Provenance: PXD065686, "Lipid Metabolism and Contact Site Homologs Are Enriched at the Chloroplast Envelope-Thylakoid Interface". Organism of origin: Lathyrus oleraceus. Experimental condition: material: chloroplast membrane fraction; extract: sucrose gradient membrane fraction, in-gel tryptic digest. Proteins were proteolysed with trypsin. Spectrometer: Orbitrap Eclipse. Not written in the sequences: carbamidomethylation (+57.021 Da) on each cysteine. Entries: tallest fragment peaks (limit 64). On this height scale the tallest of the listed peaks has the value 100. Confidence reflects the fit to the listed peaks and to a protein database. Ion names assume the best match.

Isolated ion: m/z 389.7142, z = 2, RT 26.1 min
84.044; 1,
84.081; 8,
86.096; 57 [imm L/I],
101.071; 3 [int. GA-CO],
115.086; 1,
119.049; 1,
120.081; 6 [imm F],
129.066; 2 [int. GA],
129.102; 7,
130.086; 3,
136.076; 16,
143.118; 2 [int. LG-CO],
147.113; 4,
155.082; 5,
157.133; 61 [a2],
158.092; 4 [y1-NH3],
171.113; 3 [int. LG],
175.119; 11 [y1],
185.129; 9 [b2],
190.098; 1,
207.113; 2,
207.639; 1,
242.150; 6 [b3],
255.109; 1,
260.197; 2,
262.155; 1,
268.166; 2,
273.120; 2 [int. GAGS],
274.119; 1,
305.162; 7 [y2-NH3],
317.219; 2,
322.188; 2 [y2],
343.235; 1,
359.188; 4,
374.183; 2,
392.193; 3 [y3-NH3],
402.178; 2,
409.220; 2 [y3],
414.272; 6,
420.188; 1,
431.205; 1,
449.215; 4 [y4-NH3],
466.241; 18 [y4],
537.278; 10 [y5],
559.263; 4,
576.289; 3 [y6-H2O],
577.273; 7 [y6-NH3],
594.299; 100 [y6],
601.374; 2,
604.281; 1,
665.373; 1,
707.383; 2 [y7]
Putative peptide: ALGAGSFR
Confidence: 99%
Modifications: none | Precursor mass error: +0.7 ppm | Bonds covered: 7 of 7 | Taxon: Pisum sativum